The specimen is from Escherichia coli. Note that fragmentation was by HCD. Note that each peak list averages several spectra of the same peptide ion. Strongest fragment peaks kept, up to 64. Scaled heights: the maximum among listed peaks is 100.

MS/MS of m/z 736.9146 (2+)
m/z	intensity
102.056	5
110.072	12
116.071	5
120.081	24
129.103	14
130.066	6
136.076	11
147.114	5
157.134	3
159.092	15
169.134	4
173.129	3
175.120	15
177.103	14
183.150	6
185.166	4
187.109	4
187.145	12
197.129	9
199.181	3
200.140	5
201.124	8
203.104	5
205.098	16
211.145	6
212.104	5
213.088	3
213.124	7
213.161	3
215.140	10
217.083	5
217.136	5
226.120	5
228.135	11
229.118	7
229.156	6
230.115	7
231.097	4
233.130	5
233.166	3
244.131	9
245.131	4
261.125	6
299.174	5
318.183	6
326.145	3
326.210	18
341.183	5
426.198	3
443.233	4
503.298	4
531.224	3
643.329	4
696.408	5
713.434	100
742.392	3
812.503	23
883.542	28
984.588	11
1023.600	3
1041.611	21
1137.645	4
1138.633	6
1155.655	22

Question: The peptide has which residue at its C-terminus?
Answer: The residue is arginine (R).

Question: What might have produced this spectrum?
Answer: GFINGTAVPLSQLR
Confidence in the match: confident

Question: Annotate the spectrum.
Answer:
120.08: imm F
169.13: int VP-CO
173.13: int LS-CO
175.12: y1
177.10: a2
183.15: int PL-CO
197.13: int VP
200.14: int IN-CO
201.12: int LS
205.10: b2
211.15: int PL
212.10: int GTA-H2O
228.14: int IN
230.12: int GTA
318.18: b3
503.30: y4
643.33: b7-H2O
696.41: y6-NH3
713.43: y6
742.39: b8-H2O
812.50: y7
883.54: y8
984.59: y9
1023.60: y10-H2O
1041.61: y10
1137.65: y11-H2O
1138.63: y11-NH3
1155.66: y11

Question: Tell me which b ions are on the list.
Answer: b2 and b3.

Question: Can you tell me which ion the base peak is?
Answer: What appears at m/z 713.434 is y6, namely the last 6 residues (PLSQLR), charge 1+.